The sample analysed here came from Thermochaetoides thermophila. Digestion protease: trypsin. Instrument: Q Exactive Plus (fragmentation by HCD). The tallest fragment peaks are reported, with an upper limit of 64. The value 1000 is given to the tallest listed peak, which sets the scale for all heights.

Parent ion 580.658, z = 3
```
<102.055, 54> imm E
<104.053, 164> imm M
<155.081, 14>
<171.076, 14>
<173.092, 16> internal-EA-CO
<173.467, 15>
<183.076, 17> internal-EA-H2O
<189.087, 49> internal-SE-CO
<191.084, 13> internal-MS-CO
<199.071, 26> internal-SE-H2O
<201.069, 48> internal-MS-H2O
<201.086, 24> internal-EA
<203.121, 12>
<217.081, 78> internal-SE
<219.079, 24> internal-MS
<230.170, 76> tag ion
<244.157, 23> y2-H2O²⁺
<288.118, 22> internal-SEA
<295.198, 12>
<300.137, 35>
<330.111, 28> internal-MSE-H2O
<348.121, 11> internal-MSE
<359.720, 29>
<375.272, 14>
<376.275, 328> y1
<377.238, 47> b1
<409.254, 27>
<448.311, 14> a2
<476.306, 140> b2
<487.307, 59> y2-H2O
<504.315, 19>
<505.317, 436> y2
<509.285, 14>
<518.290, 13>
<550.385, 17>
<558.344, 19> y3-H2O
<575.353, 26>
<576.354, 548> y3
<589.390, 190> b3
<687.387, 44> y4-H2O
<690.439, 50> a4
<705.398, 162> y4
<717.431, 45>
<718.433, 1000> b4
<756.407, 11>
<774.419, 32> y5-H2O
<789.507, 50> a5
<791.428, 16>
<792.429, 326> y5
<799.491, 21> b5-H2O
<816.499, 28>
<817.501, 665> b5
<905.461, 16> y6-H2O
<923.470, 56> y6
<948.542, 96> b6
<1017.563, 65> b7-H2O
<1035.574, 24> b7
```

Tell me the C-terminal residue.
Lysine, written K.

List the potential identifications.
(tmt)-FVLEVMSEAEK(tmt) (high, 99%)

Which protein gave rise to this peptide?
AB hydrolase-1 domain-containing protein (CTHT_0066880, G0SGM6, Chaetomium thermophilum), residues 310 to 320.

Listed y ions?
y1, y2, y3, y4, y5 and y6.

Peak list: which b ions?
b1, b2, b3, b4, b5, b6 and b7.

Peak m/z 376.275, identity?
mz=376.275; ion=y1; description=the last residue (K), charge 1+